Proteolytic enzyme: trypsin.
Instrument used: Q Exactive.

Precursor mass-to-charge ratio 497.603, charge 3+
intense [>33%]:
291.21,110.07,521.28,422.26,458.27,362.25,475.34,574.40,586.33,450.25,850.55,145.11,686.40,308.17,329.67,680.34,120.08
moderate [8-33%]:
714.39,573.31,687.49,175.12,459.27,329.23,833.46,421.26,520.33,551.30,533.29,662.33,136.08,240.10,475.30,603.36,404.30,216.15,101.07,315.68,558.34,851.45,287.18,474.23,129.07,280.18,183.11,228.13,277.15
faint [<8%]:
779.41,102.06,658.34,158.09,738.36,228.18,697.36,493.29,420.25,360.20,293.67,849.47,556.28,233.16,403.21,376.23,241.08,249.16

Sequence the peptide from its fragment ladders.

The precursor, m/z 497.603 with charge state 3+, has neutral mass 1489.787 Da.

y ladder, read from the C-terminal end, beginning with water plus a proton (19.018):
y1 175.12: +156.10 = R
y3 360.20: +185.08 = maybe A + N, or G + Q; order not shown
y4 459.27: +99.07 = V
y5 573.31: +114.04 = N
y6 686.40: +113.09 = L/I
y7 833.46: +147.06 = F
Step from the last y ion to MH+: 657.33 = a stretch of undetermined residues

b-ion series, N-terminus onward, starting at 1.007 (a proton):
b1 216.15: +215.14 = A with the terminal +144.10
b2 287.18: +71.03 = A
b3 450.25: +163.07 = Y
b4 521.28: +71.03 = A
b5 658.34: +137.06 = H

Result: [iTRAQ4plex]-AAYAHFLNV<gap 185.08>R, incomplete where a mass is shown. L = Leu or Ile.

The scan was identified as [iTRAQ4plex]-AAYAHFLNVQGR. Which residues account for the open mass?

185.08 Da is QG, whose residues add up to 185.080.
The peptide's calculated mass is 1489.791 Da.

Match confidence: 99%
Peak annotations: 101.07 immonium Q | 110.07 immonium H | 120.08 immonium F | 136.08 immonium Y | 145.11 whole tag | 158.09 y1-NH3 | 175.12 y1 | 216.15 b1 | 287.18 b2 | 329.67 b5++ | 360.20 y3 | 403.21 b6++ | 422.26 a3 | 450.25 b3 | 459.27 y4 | 493.29 a4 | 521.28 b4 | 556.28 y5-NH3 | 573.31 y5 | 658.34 b5 | 686.40 y6 | 833.46 y7